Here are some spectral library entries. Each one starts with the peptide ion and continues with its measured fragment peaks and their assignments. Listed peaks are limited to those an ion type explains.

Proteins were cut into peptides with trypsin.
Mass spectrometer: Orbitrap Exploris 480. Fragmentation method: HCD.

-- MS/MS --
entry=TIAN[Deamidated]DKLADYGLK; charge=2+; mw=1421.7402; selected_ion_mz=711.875
No.	Peak m/z	Height	ion
1	129.102	0.32	y1-H2O
2	130.086	0.11	y1-NH3
3	136.075	0.10	imm. Y
4	147.112	0.25	y1
5	187.144	1.00	a2
6	215.139	0.45	b2
7	480.281	0.28	y4
8	511.777	0.12	y9 2+
9	569.292	0.14	y10 2+
10	604.811	0.40	y11 2+
11	666.345	0.12	y6
12	779.431	0.13	y7
13	907.523	0.09	y8
14	943.465	0.09	b9
15	1022.551	0.15	y9
16	1137.574	0.23	y10
17	1208.614	0.46	y11
Conf.: 99%

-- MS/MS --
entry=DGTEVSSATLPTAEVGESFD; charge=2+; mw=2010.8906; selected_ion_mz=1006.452
No.	Peak m/z	Height	ion
1	120.081	0.29	imm. F
2	187.071	0.06	GE internal
3	207.112	0.24	SF-CO internal
4	235.107	0.25	SF internal
5	256.092	0.10	b3-H2O
6	274.102	0.11	b3
7	281.113	0.23	y2
8	286.139	0.06	EVG internal
9	368.145	0.16	y3
10	385.132	0.11	b4-H2O
11	399.186	0.22	PTAE internal
12	403.149	0.19	b4
13	474.221	0.07	a5
14	484.201	0.10	b5-H2O
15	498.257	0.24	PTAEV internal
16	502.214	0.20	b5
17	536.195	0.07	y5-H2O
18	554.209	0.09	y5
19	571.231	0.06	b6-H2O
20	589.245	0.10	b6
21	653.275	0.19	y6
22	658.263	0.07	b7-H2O
23	676.281	0.05	b7
24	729.304	0.15	b8-H2O
25	747.315	0.11	b8
26	782.321	0.07	y7
27	830.351	0.46	b9-H2O
28	848.359	0.16	b9
29	943.436	0.43	b10-H2O
30	961.447	0.16	b10
31	1033.449	0.13	y10-H2O
32	1051.456	1.00	y10
33	1164.533	0.12	y11
34	1359.627	0.06	b14
Conf.: 99%